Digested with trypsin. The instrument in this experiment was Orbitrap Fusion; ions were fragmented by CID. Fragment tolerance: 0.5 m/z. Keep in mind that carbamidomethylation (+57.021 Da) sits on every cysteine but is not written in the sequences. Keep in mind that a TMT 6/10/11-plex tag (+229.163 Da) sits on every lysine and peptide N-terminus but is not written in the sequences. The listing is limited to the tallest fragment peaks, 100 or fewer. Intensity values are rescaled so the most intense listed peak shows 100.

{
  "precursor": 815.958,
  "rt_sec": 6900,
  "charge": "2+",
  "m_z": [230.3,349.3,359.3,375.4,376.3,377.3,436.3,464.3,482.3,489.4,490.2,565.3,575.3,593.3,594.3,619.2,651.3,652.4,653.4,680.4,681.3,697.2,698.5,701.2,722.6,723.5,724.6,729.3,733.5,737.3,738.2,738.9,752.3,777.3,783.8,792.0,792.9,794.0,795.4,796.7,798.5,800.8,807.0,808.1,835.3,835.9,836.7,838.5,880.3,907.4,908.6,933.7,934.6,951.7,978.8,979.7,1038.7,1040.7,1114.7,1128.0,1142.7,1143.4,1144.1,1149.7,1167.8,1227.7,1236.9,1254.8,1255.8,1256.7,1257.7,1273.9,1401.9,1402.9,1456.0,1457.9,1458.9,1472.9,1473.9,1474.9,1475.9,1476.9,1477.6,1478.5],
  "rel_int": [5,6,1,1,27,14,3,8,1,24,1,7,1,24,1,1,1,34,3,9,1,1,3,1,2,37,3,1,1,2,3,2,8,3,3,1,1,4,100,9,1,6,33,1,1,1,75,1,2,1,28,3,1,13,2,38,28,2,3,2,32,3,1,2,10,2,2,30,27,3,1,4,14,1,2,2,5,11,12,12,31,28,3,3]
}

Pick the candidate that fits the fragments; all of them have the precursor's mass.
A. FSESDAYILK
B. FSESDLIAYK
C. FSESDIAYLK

C: FSESDIAYLK.

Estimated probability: 99%
Labelled peaks: 376.3 is y1, 489.4 is y2, 652.4 is y3, 723.5 is y4, 836.7 is y5, 951.7 is y6, 1038.7 is y7, 1167.8 is y8, 1254.8 is y9, 464.3 is b2, 593.3 is b3, 680.4 is b4, 795.4 is b5, 908.6 is b6, 979.7 is b7, 1142.7 is b8, 933.7 is y6-H2O, 777.3 is b5-H2O, 349.3 is a1, 436.3 is a2, 565.3 is a3, 1114.7 is a8, 807.0 is precursor-H2O++, 594.3 is b3 13C, 653.4 is y3 13C, 681.3 is b4 13C, 724.6 is y4 13C